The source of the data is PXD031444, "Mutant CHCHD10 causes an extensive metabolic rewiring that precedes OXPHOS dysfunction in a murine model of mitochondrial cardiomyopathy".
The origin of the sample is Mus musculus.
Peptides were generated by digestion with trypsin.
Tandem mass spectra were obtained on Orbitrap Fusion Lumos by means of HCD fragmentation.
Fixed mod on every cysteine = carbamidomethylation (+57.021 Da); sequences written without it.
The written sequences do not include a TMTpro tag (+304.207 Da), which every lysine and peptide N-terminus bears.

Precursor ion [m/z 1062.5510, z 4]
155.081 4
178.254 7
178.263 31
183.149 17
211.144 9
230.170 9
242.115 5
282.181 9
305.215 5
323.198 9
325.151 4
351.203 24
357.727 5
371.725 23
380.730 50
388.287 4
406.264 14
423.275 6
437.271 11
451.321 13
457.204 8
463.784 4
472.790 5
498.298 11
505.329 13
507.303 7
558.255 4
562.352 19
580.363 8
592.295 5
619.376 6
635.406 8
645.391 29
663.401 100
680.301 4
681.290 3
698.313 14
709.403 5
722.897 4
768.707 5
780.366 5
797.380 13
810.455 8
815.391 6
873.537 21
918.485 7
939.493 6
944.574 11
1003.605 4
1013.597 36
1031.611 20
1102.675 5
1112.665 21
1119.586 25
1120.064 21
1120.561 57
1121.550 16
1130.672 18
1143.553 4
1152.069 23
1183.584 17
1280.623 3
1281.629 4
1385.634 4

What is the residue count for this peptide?
Peptide length = 33 residues.

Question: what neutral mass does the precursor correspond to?
Subtract 1.00728 from the m/z and multiply the result by 4: 4246.175 Da.

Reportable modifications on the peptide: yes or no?
Yes, it bears oxidation on M28.

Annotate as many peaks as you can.
y1 (451.321), y2 (580.363), y3 (709.403), y4 (810.455), y5 (939.493), y7 (1183.584), y7^2 (592.295), y9 (1385.634), y15^2 (1152.069), y18^2 (1280.623), b1 (406.264), b2 (505.329), b3 (562.352), b4 (663.401), b6 (873.537), b7 (944.574), b8 (1031.611), b9 (1130.672), y7-CH4SO (1119.586), y15-CH4SO^2 (1120.064), y15-NH3^2 (1143.553), b4-H2O (645.391), b8-H2O (1013.597), b9-H2O (1112.665), a4 (635.406), a8 (1003.605), a9 (1102.675), int(PG) (155.081), int(PI-CO) (183.149), int(PI) (211.144), int(PGS) (242.115), int(PIA) (282.181), int(PGSTN) (457.204), int(PGSTNT) (558.255), int(PGSEKD) (918.485), intact tag (305.215)

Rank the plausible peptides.
TVGTPIASVPGSTNTGTVPGSEKDSDPM(+15.99)ETEEK [99%]